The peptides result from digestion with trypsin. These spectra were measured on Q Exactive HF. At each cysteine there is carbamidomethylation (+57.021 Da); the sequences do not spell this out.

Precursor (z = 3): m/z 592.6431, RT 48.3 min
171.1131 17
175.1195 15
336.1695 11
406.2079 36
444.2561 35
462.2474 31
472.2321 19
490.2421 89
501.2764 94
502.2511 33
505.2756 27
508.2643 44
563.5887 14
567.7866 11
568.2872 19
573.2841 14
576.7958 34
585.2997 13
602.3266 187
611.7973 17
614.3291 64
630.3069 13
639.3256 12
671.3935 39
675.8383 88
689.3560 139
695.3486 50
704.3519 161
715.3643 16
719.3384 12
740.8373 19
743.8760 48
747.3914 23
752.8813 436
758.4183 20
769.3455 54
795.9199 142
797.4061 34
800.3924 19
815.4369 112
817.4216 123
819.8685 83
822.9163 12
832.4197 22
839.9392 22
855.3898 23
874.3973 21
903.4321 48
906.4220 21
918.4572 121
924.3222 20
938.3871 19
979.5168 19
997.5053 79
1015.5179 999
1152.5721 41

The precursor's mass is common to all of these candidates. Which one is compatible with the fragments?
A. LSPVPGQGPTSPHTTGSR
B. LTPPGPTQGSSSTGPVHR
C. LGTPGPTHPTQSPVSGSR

C (LGTPGPTHPTQSPVSGSR).

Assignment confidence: very strong
Interpreted peaks: 175.1195 is y1; 406.2079 is y4; 505.2756 is y5; 602.3266 is y6; 689.3560 is y7; 817.4216 is y8; 918.4572 is y9; 1015.5179 is y10; 508.2643 is y10++; 1152.5721 is y11; 576.7958 is y11++; 675.8383 is y13++; 704.3519 is y14++; 752.8813 is y15++; 171.1131 is b2; 585.2997 is y6-NH3; 800.3924 is y8-NH3; 997.5053 is y10-H2O; 567.7866 is y11-H2O++; 568.2872 is y11-NH3++; 695.3486 is y14-H2O++; 743.8760 is y15-H2O++; 822.9163 is y17-H2O++; 336.1695 is int. PTH; 490.2421 is int. PGPTH